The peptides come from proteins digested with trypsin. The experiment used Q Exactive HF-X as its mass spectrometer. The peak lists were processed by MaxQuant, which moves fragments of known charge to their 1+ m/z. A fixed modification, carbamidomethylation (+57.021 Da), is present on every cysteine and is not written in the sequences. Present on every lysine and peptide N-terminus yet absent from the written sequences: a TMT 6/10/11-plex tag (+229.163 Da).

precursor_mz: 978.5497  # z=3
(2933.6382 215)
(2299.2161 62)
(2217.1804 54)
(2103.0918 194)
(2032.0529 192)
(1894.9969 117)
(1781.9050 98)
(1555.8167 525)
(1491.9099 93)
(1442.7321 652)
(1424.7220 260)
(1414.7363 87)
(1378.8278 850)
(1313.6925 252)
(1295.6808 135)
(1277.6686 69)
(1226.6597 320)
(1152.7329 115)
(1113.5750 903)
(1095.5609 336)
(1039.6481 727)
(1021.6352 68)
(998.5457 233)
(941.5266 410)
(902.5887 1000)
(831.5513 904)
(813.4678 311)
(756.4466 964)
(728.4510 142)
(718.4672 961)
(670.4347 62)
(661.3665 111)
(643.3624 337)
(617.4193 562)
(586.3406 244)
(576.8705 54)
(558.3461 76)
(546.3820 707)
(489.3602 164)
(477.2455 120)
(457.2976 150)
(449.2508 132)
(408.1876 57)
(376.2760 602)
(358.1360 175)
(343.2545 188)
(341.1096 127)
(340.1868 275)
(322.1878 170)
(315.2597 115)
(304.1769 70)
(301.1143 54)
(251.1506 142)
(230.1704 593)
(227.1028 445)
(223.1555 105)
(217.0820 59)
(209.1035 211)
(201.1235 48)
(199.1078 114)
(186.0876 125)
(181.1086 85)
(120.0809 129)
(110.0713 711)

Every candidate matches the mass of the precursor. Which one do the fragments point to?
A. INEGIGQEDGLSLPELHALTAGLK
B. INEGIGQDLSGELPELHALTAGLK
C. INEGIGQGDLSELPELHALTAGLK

INEGIGQGDLSELPELHALTAGLK (C). In terms of matched b and y ions, the counts are 25 for A, 26 for B and 29 for C.

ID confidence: almost certain, 99%
Fragment matches: H immonium at 110.0713, int(HA-CO) at 181.1086, int(GQ) at 186.0876, int(PE-CO) at 199.1078, int(LS) at 201.1235, int(HA) at 209.1035, int(SE) at 217.0820, int(LH-CO) at 223.1555, int(PE) at 227.1028, whole tag at 230.1704, int(LH) at 251.1506, int(NEG) at 301.1143, a1+ at 315.2597, int(LHA) at 322.1878, int(ELP) at 340.1868, b1+ at 343.2545, int(GQGD) at 358.1360, y1+ at 376.2760, b2+ at 457.2976, int(PELH) at 477.2455, y2+ at 489.3602, y3+ at 546.3820, a3+ at 558.3461, y9++ at 576.8705, b3+ at 586.3406, y4+ at 617.4193, b4+ at 643.3624, int(PELHAL) at 661.3665, y5+ at 718.4672, a5+ at 728.4510, b5+ at 756.4466, b6+ at 813.4678, y6+ at 831.5513, y7+ at 902.5887, b7+ at 941.5266, b8+ at 998.5457, y8-H2O+ at 1021.6352, y8+ at 1039.6481, b9-H2O+ at 1095.5609, b9+ at 1113.5750, y9+ at 1152.7329, b10+ at 1226.6597, b11-H2O+ at 1295.6808, b11+ at 1313.6925, y11+ at 1378.8278, a12+ at 1414.7363, b12-H2O+ at 1424.7220, b12+ at 1442.7321, y12+ at 1491.9099, b13+ at 1555.8167, b15+ at 1781.9050, b16+ at 1894.9969, b17+ at 2032.0529, b18+ at 2103.0918, b20-H2O+ at 2299.2161, precursor+ at 2933.6382